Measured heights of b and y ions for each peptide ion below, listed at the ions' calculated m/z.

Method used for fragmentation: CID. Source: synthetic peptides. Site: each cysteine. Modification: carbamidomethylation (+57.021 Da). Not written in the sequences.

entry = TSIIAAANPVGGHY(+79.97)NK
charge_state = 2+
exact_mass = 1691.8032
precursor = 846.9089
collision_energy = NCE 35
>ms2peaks
> 261.156 2 y2
> 302.171 4 b3
> 415.255 6 b4
> 476.208 3 y8++
> 486.292 5 b5
> 504.185 13 y3
> 533.229 3 y9++
> 557.329 7 b6
> 568.748 5 y10++
> 595.320 2 b13++
> 604.266 8 y11++
> 628.366 10 b7
> 639.785 20 y12++
> 641.244 9 y4
> 696.327 22 y13++
> 698.266 18 y5
> 716.835 3 b14++
> 742.409 11 b8
> 752.869 15 y14++
> 755.287 40 y6
> 773.856 5 b15++
> 796.385 7 y15++
> 839.462 2 b9
> 854.356 7 y7
> 938.531 5 b10
> 951.408 100 y8
> 995.552 3 b11
> 1052.573 2 b12
> 1065.451 58 y9
> 1136.488 45 y10
> 1189.632 15 b13
> 1207.526 54 y11
> 1278.563 38 y12
> 1391.647 6 y13
> 1432.662 8 b14
> 1546.705 6 b15

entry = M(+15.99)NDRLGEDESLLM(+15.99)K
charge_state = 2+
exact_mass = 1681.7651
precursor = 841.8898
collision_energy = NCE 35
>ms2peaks
> 607.348 33 y5
> 653.837 50 y11++
> 736.391 67 y6
> 768.837 33 b13++
> 832.362 50 b7
> 947.389 100 b8
> 1076.431 33 b9
> 1276.547 50 b11
> 1389.631 83 b12

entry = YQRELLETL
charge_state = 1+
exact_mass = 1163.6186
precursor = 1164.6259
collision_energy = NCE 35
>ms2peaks
> 448.230 9 b3
> 577.273 10 b4
> 690.357 8 b5
> 803.441 18 b6
> 873.504 14 y7
> 932.484 100 b7
> 1001.563 3 y8
> 1033.531 17 b8

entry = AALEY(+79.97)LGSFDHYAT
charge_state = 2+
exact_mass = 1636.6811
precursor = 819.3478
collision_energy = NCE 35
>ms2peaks
> 256.166 2 b3
> 385.208 5 b4
> 491.225 4 y4
> 505.733 1 y9++
> 606.252 10 y5
> 628.238 14 b5
> 642.768 10 b11++
> 691.769 16 y11++
> 724.300 91 b12++
> 741.322 26 b6
> 748.311 34 y12++
> 753.320 43 y6
> 759.819 100 b13++
> 783.829 3 y13++
> 798.343 16 b7
> 840.352 15 y7
> 885.375 6 b8
> 897.374 31 y8
> 1010.458 20 y9
> 1032.444 8 b9
> 1147.471 4 b10
> 1253.487 17 y10
> 1284.530 4 b11
> 1382.530 4 y11
> 1447.593 6 b12
> 1495.614 1 y12
> 1518.630 2 b13

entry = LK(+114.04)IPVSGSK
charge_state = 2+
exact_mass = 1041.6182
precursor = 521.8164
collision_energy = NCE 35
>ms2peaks
> 234.145 1 y2
> 291.166 2 y3
> 356.229 32 b2
> 378.198 9 y4
> 465.274 21 y8++
> 469.313 43 b3
> 477.267 2 y5
> 574.320 90 y6
> 665.434 4 b5
> 687.404 100 y7
> 752.466 1 b6
> 809.488 2 b7
> 896.520 2 b8
> 929.541 2 y8

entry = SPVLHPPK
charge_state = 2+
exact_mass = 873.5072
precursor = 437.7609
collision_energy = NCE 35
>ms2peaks
> 147.113 3 y1
> 185.092 7 b2
> 244.166 5 y2
> 284.160 10 b3
> 316.182 1 b6++
> 341.218 100 y3
> 345.719 12 y6++
> 364.708 1 b7++
> 394.245 41 y7++
> 397.245 7 b4
> 478.277 15 y4
> 534.303 49 b5
> 591.361 21 y5
> 631.356 4 b6
> 690.430 22 y6
> 728.409 2 b7

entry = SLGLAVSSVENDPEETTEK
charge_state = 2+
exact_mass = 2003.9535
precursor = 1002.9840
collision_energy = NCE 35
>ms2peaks
> 371.229 1 b4
> 377.203 6 y3
> 442.266 8 b5
> 478.251 18 y4
> 541.334 12 b6
> 607.293 7 y5
> 628.366 10 b7
> 715.398 4 b8
> 732.820 1 y13++
> 736.336 3 y6
> 782.355 2 y14++
> 814.467 13 b9
> 817.873 4 y15++
> 833.389 83 y7
> 874.415 2 y16++
> 902.926 13 y17++
> 943.509 16 b10
> 948.416 38 y8
> 959.468 5 y18++
> 1057.552 12 b11
> 1062.459 50 y9
> 1172.579 41 b12
> 1191.501 100 y10
> 1269.632 2 b13
> 1290.570 30 y11
> 1377.602 46 y12
> 1398.675 4 b14
> 1464.634 80 y13
> 1527.717 13 b15
> 1563.702 26 y14
> 1628.765 8 b16
> 1634.739 9 y15
> 1729.813 4 b17
> 1858.855 4 b18

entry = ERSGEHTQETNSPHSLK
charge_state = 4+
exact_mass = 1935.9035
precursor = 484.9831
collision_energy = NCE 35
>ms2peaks
> 242.648 12 y4++
> 291.174 41 y5++
> 334.690 35 y6++
> 347.229 29 y3
> 348.657 35 b6++
> 399.180 29 b7++
> 414.542 24 y11+++
> 442.235 18 y8++
> 452.864 100 b12+++
> 460.229 18 y12+++
> 463.210 29 b8++
> 506.757 12 y9++
> 522.250 18 y14+++
> 527.731 47 b9++
> 530.901 35 b14+++
> 551.261 12 y15+++
> 559.247 24 b5
> 559.912 71 b15+++
> 570.786 18 y10++
> 578.255 24 b10++
> 581.341 94 y5
> 597.607 76 b16+++
> 603.294 59 y16+++
> 621.310 24 y11++
> 635.276 71 b11++
> 668.373 24 y6
> 678.792 41 b12++
> 696.306 29 b6
> 782.416 12 y7

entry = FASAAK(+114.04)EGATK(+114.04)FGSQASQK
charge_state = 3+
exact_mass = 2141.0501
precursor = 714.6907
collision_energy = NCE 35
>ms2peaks
> 219.113 11 b2
> 275.171 2 y2
> 306.145 5 b3
> 353.180 2 y7++
> 362.203 12 y3
> 377.182 4 b4
> 410.203 1 b7++
> 426.714 7 y8++
> 433.241 8 y4
> 438.714 4 b8++
> 448.219 7 b5
> 474.233 4 b9++
> 547.783 31 y9++
> 561.299 11 y5
> 598.307 51 y10++
> 633.826 15 y11++
> 645.826 24 b11++
> 648.331 33 y6
> 662.336 26 y12++
> 690.357 24 b6
> 705.353 100 y7
> 719.360 2 b12++
> 726.857 13 y13++
> 747.870 7 b13++
> 791.386 5 b14++
> 819.400 13 b7
> 847.926 42 y14++
> 852.421 74 y8
> 855.416 8 b15++
> 876.421 7 b8
> 883.445 45 y15++
> 890.934 13 b16++
> 918.964 62 y16++
> 934.450 8 b17++
> 947.458 17 b9
> 962.480 99 y17++
> 997.998 11 y18++
> 998.480 25 b18++
> 1048.506 8 b10
> 1094.559 5 y9
> 1195.607 5 y10
> 1290.644 1 b11
> 1323.665 2 y12

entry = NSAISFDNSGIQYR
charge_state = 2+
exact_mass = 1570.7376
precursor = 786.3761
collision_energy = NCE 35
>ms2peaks
> 273.119 20 b3
> 338.182 13 y2
> 386.203 16 b4
> 466.241 34 y3
> 473.235 5 b5
> 579.325 6 y4
> 593.778 3 y10++
> 620.304 4 b6
> 636.346 19 y5
> 650.320 9 y11++
> 685.839 6 y12++
> 723.378 14 y6
> 729.355 3 y13++
> 735.331 7 b7
> 837.421 16 y7
> 849.374 3 b8
> 936.406 8 b9
> 952.448 35 y8
> 993.427 2 b10
> 1099.517 31 y9
> 1106.511 14 b11
> 1186.549 100 y10
> 1234.570 9 b12
> 1299.633 19 y11
> 1370.670 3 y12
> 1397.633 4 b13

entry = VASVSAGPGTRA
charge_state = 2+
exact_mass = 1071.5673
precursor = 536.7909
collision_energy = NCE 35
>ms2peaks
> 171.113 4 b2
> 246.156 4 y2
> 258.145 5 b3
> 347.204 3 y3
> 357.213 7 b4
> 358.688 4 y8++
> 404.225 2 y4
> 408.222 9 y9++
> 444.245 7 b5
> 451.738 32 y10++
> 487.257 10 y11++
> 492.267 26 b11++
> 501.278 57 y5
> 515.282 35 b6
> 558.299 100 y6
> 572.304 8 b7
> 629.337 43 y7
> 716.369 92 y8
> 726.378 2 b9
> 815.437 10 y9
> 827.426 4 b10
> 902.469 24 y10
> 973.506 2 y11